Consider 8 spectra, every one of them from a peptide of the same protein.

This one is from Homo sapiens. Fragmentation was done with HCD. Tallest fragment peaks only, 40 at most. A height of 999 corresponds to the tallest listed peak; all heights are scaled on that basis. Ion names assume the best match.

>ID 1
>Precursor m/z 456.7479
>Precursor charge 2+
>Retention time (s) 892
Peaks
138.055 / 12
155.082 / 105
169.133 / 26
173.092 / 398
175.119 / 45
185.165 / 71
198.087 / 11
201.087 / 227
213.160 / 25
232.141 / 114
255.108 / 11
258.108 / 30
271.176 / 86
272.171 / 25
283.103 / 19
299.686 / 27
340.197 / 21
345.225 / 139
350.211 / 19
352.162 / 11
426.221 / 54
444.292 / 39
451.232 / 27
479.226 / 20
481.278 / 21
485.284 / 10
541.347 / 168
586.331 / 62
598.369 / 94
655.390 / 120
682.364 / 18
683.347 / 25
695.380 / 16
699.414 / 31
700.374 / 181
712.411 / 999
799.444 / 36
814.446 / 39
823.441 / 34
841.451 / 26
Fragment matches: [(155.082, "internal GP"), (173.092, "a(2)"), (175.119, "y(1)"), (185.165, "internal VL-CO"), (201.087, "b(2)"), (213.160, "internal VL"), (232.141, "y(2)"), (258.108, "b(3)"), (271.176, "y(5) 2+"), (299.686, "y(6) 2+"), (345.225, "y(3)"), (444.292, "y(4)"), (541.347, "y(5)"), (598.369, "y(6)"), (655.390, "y(7)"), (695.380, "y(8)-NH3"), (712.411, "y(8)"), (823.441, "y(9)-H2O"), (841.451, "y(9)")]
Best match: AEGGGPVLGR, probability 99%

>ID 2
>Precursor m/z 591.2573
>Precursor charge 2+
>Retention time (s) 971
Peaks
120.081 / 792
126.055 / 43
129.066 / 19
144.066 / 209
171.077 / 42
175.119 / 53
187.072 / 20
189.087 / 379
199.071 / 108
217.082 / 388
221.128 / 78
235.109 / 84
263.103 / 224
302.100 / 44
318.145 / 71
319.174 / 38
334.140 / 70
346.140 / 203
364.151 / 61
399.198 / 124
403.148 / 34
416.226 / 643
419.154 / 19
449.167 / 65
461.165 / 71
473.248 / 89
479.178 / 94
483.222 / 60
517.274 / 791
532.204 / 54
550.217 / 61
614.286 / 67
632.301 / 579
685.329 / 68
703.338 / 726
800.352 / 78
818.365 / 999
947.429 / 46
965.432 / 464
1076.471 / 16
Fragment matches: [(120.081, "imm. F"), (175.119, "y(1)"), (187.072, "internal DA"), (189.087, "a(2)"), (199.071, "b(2)-H2O"), (217.082, "b(2)"), (235.109, "internal FD-CO"), (263.103, "internal FD"), (302.100, "internal DAD"), (319.174, "y(3)"), (334.140, "internal FDA"), (346.140, "b(3)-H2O"), (364.151, "b(3)"), (399.198, "y(4)-NH3"), (403.148, "internal DADT"), (416.226, "y(4)"), (449.167, "internal FDAD"), (461.165, "b(4)-H2O"), (479.178, "b(4)"), (483.222, "y(9) 2+"), (517.274, "y(5)"), (532.204, "b(5)-H2O"), (550.217, "b(5)"), (614.286, "y(6)-H2O"), (632.301, "y(6)"), (685.329, "y(7)-H2O"), (703.338, "y(7)"), (800.352, "y(8)-H2O"), (818.365, "y(8)"), (947.429, "y(9)-H2O"), (965.432, "y(9)")]
Best match: DTFDADTPGSR, probability 99%

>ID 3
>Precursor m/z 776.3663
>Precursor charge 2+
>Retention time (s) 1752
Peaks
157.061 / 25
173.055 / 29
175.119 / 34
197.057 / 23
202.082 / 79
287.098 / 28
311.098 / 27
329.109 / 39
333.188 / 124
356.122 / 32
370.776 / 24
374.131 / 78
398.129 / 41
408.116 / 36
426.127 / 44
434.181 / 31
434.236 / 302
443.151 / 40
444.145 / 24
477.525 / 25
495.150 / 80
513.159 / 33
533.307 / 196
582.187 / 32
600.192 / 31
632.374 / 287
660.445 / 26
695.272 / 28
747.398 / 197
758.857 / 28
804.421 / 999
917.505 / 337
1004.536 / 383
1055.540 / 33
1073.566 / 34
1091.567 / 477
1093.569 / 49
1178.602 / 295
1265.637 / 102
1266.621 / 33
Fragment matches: [(173.055, "b(2)"), (175.119, "y(1)"), (202.082, "internal NS"), (287.098, "b(3)"), (333.188, "y(3)"), (356.122, "b(4)-H2O"), (374.131, "b(4)"), (434.236, "y(4)"), (443.151, "b(5)-H2O"), (533.307, "y(5)"), (632.374, "y(6)"), (747.398, "y(7)"), (804.421, "y(8)"), (917.505, "y(9)"), (1004.536, "y(10)"), (1073.566, "y(11)-H2O"), (1091.567, "y(11)"), (1178.602, "y(12)"), (1265.637, "y(13)")]
Best match: GDNSSSSLGDVVTGTR, probability 99%

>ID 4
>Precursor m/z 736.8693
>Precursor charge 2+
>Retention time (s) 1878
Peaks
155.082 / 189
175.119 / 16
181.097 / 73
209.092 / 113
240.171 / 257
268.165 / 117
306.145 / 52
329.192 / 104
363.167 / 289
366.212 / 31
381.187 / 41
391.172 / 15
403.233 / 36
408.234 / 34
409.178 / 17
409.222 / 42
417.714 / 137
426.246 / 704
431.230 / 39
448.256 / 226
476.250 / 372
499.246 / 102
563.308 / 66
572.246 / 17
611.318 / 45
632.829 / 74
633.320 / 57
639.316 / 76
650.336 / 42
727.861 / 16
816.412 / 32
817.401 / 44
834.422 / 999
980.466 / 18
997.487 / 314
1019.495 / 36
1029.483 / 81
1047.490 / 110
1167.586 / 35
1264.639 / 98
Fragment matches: [(155.082, "internal PG"), (175.119, "y(1)"), (181.097, "a(2)"), (209.092, "b(2)"), (268.165, "internal PGL"), (306.145, "b(3)"), (329.192, "y(3)"), (363.167, "b(4)"), (408.234, "y(4)-H2O"), (409.222, "y(4)-NH3"), (417.714, "y(8) 2+"), (426.246, "y(4)"), (431.230, "internal PGLY"), (448.256, "a(5)"), (476.250, "b(5)"), (499.246, "y(9) 2+"), (563.308, "y(5)"), (611.318, "a(6)"), (632.829, "y(12) 2+"), (639.316, "b(6)"), (650.336, "y(6)"), (727.861, "p-H2O 2+"), (816.412, "y(8)-H2O"), (817.401, "y(8)-NH3"), (834.422, "y(8)"), (980.466, "y(9)-NH3"), (997.487, "y(9)"), (1019.495, "a(10)"), (1029.483, "b(10)-H2O"), (1047.490, "b(10)"), (1167.586, "y(11)"), (1264.639, "y(12)")]
Best match: [Gln->pyro-Glu]-QPPGLYPSSHPPGR, probability 99%

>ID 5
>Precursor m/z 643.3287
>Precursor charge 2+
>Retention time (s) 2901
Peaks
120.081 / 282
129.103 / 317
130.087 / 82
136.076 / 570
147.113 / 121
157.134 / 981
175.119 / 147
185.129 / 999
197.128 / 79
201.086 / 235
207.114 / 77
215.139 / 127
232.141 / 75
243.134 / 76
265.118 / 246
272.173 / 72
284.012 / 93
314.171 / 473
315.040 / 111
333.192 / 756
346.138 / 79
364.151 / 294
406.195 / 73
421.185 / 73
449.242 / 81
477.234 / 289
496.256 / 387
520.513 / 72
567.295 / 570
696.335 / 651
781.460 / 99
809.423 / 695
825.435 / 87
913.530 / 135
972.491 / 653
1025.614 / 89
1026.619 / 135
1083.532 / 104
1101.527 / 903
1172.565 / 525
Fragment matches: [(129.103, "y(1)-H2O"), (130.087, "y(1)-NH3"), (136.076, "imm. Y"), (147.113, "y(1)"), (157.134, "a(2)"), (185.129, "b(2)"), (201.086, "internal AE"), (215.139, "internal LE-CO"), (243.134, "internal LE"), (314.171, "b(3)"), (333.192, "y(2)"), (346.138, "internal AEY-H2O"), (364.151, "internal AEY"), (406.195, "internal EYL"), (421.185, "internal AYW"), (449.242, "a(4)"), (477.234, "b(4)"), (496.256, "y(3)"), (567.295, "y(4)"), (696.335, "y(5)"), (809.423, "y(6)"), (972.491, "y(7)"), (1101.527, "y(8)"), (1172.565, "y(9)")]
Best match: LAEYLEAYWK, probability 99%

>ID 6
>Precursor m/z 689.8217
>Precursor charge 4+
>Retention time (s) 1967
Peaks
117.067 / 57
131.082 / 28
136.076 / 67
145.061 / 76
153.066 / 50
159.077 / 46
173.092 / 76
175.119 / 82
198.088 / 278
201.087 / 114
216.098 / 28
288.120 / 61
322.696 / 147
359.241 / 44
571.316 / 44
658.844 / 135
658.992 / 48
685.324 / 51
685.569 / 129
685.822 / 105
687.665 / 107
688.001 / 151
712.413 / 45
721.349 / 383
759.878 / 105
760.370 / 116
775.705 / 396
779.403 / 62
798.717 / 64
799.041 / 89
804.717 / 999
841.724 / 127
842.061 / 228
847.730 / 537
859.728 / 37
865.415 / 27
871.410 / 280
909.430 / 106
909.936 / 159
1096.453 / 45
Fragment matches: [(117.067, "a(2)"), (131.082, "internal SA-CO"), (136.076, "imm. Y"), (145.061, "b(2)"), (159.077, "internal SA"), (173.092, "internal AE-CO"), (175.119, "y(1)"), (198.088, "b(3)-H2O"), (201.087, "internal AE"), (216.098, "b(3)"), (288.120, "internal SAE"), (322.696, "y(5) 2+"), (359.241, "y(3)"), (658.844, "y(11) 2+"), (685.324, "p-H2O 4+"), (685.569, "p-NH3 4+"), (685.822, "p-NH3 4+ isotope"), (687.665, "y(18) 3+"), (688.001, "y(18) 3+ isotope"), (721.349, "y(19) 3+"), (759.878, "y(13) 2+"), (775.705, "y(20) 3+"), (804.717, "y(21) 3+"), (847.730, "y(22) 3+"), (871.410, "y(23) 3+"), (909.430, "y(16) 2+"), (909.936, "y(16) 2+ isotope")]
Best match: GSAESYTSRPSDSDVSLEEDREALR, probability 99%

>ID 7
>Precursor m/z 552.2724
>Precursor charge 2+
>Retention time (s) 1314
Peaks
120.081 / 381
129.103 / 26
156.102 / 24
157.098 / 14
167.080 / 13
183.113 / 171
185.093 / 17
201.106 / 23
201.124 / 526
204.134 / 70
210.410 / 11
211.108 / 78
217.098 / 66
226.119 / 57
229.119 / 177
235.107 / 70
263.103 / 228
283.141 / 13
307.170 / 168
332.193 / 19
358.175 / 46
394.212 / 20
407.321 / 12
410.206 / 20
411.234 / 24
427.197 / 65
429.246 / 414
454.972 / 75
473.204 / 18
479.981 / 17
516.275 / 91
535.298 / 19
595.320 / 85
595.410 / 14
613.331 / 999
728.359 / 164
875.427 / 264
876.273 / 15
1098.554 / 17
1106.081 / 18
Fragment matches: [(120.081, "imm. F"), (129.103, "y(1)-H2O"), (157.098, "internal PS-CO"), (167.080, "internal PS-H2O"), (185.093, "internal PS"), (201.124, "a(2)"), (204.134, "y(2)"), (211.108, "b(2)-H2O"), (226.119, "internal PQ"), (229.119, "b(2)"), (235.107, "internal FD-CO"), (263.103, "internal FD"), (283.141, "internal PQG"), (307.170, "y(6) 2+"), (332.193, "y(3)"), (358.175, "b(3)-H2O"), (410.206, "internal PSPQ"), (411.234, "y(4)-H2O"), (429.246, "y(4)"), (473.204, "b(4)-H2O"), (516.275, "y(5)"), (595.320, "y(6)-H2O"), (613.331, "y(6)"), (728.359, "y(7)"), (875.427, "y(8)")]
Best match: EVFDPSPQGK, probability 99%

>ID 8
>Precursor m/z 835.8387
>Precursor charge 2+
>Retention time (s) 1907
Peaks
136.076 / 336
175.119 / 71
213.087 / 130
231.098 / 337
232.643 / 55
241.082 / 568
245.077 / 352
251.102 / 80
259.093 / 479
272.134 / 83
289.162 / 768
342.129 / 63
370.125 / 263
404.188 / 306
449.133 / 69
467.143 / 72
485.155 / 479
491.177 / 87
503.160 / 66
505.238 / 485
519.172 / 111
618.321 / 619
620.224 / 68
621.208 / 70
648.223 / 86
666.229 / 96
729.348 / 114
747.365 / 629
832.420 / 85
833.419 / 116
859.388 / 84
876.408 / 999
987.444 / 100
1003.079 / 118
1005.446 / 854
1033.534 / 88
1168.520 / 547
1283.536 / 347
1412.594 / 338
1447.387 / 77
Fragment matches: [(136.076, "imm. Y"), (175.119, "y(1)"), (231.098, "a(2)"), (241.082, "b(2)-H2O"), (245.077, "internal ED"), (259.093, "b(2)"), (272.134, "y(2)-NH3"), (289.162, "y(2)"), (370.125, "b(3)-H2O"), (404.188, "y(3)"), (485.155, "b(4)-H2O"), (503.160, "b(4)"), (505.238, "y(4)"), (618.321, "y(5)"), (648.223, "b(5)-H2O"), (666.229, "b(5)"), (729.348, "y(6)-H2O"), (747.365, "y(6)"), (859.388, "y(7)-NH3"), (876.408, "y(7)"), (987.444, "y(8)-H2O"), (1005.446, "y(8)"), (1168.520, "y(9)"), (1283.536, "y(10)"), (1412.594, "y(11)")]
Best match: EEEDYEEELTDNR, probability 99%

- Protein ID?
  Voltage-dependent L-type calcium channel subunit beta-1 (CACNB1, Q02641).

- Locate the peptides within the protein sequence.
  EVFDPSPQGK (21-30), GSAESYTSRPSDSDVSLEEDREALR (58-82), GDNSSSSLGDVVTGTR (187-202), LAEYLEAYWK (401-410), QPPGLYPSSHPPGR (474-487), DTFDADTPGSR (498-508), EEEDYEEELTDNR (551-563), AEGGGPVLGR (574-583).

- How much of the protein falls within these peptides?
  Coverage: 109 of 598 residues, 18%.